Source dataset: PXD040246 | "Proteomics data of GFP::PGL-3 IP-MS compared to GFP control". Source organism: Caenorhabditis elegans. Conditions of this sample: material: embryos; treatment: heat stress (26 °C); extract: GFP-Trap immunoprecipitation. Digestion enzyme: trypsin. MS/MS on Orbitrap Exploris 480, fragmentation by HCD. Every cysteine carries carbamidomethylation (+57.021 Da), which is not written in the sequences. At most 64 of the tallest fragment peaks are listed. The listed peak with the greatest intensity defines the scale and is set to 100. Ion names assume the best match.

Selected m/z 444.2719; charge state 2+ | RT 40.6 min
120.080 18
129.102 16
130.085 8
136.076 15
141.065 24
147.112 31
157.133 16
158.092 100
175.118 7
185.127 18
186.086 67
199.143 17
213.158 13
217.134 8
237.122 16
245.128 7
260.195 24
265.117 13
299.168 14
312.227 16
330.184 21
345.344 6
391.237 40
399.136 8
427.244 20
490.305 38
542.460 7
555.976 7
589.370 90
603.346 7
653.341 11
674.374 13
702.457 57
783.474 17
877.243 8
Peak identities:
ion	m/z
y1-H2O	129.10
y1-NH3	130.09
y1	147.11
int AI-CO	157.13
a2	158.09
int AI	185.13
b2	186.09
int VV	199.14
int IV	213.16
int ML-CO	217.13
int ML	245.13
y2	260.20
b3	299.17
int IVV	312.23
int VVM	330.18
y3	391.24
y4	490.31
y5	589.37
y6	702.46
ID: NAIVVMLK
How sure: 0.99
Mods: none
Elemental formula: C40H74N10O10S
Share of listed intensity explained: 75%
Backbone bonds with an ion: 6 of 7
Protein match: RNA helicase (ddx-19, Q22308)
Measured neutral mass: 886.529 Da